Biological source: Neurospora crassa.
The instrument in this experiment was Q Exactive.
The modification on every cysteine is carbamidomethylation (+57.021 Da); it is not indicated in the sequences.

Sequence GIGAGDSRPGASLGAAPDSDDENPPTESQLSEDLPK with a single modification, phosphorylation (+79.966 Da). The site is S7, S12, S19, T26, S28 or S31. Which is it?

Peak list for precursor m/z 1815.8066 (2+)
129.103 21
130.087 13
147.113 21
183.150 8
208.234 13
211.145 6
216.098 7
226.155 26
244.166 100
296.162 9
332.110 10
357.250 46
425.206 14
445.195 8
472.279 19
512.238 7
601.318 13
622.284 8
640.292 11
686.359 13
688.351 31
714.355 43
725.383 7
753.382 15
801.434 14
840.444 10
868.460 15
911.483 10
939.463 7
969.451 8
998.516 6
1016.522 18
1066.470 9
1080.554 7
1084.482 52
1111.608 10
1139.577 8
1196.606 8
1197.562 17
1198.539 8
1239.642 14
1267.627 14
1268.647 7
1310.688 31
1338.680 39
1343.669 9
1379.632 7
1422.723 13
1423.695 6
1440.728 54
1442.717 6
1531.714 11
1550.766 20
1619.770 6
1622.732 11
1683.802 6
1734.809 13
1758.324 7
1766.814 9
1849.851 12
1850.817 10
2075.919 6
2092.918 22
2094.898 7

The location is S19: GIGAGDSRPGASLGAAPDS[+79.9663]DDENPPTESQLSEDLPK. Take b15 at 1267.627, b16 at 1338.680 and b18 at 1550.766: this evidence fits S19 and not S12. Take y12 at 1343.669, y13 at 1440.728 and y15 at 1683.802: this evidence fits S19 and not T26. y9 at 1016.522, y12 at 1343.669 and y13 at 1440.728 can be matched with the modification on S19, but not with it on S28.

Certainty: firm
Assigned peaks: y1-18 (129.10), y1-17 (130.09), y1 (147.11), internal-LP-28 (183.15), internal-LP (211.15), internal-SQ (216.10), y2-18 (226.16), y2 (244.17), internal-PPT (296.16), internal-SED (332.11), y3 (357.25), internal-PPTE (425.21), internal-LSED (445.20), y4 (472.28), internal-PPTES (512.24), y5 (601.32), internal-PPTESQ (640.29), a8 (686.36), y6 (688.35), b8 (714.36), y7 (801.43), y8-18 (911.48), b11 (939.46), y9-18 (998.52), y9 (1016.52), b13 (1139.58), b14 (1196.61), a15 (1239.64), b15 (1267.63), b15+i (1268.65), a16 (1310.69), b16 (1338.68), y12 (1343.67), y13-18 (1422.72), y13-17 (1423.70), y13 (1440.73), y30-98(2+) (1531.71), b18 (1550.77), b19-98 (1619.77), y15 (1683.80), b20-98 (1734.81), p-98(2+) (1766.81), b21-98 (1849.85), b23-98 (2092.92)